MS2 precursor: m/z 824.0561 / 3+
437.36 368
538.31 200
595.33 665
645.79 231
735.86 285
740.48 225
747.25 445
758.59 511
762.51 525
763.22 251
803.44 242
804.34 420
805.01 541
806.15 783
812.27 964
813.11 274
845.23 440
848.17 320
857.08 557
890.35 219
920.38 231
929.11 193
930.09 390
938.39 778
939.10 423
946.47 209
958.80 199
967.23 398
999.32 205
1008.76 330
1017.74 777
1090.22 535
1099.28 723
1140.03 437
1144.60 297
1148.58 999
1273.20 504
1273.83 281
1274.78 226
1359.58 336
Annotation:
437.36	y3
538.31	y4
595.33	y5
740.48	y6-18
758.59	y6
763.22	b13(2+)
845.23	y7
857.08	b15(2+)
920.38	b8-17
938.39	b16(2+)
946.47	y8
967.23	b17(2+)
1017.74	b18(2+)
1090.22	b19-18(2+)
1099.28	b19(2+)
1144.60	y10-18
1148.58	b20(2+)
Putative peptide: NARPYSFTLEEDTTSYGTYVR
Chance of being right: 0.90
Elemental formula: C109H160N28O38 | Error: +0.7 ppm | Matched intensity: 48% | Order not fixed by the main ion series: N1-T13

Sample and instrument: Taxonomy: Oryza sativa. Proteins were subjected to digestion with trypsin. Tandem mass spectra were obtained on LTQ Orbitrap. MS2 resolution: low (0.5 m/z tolerance).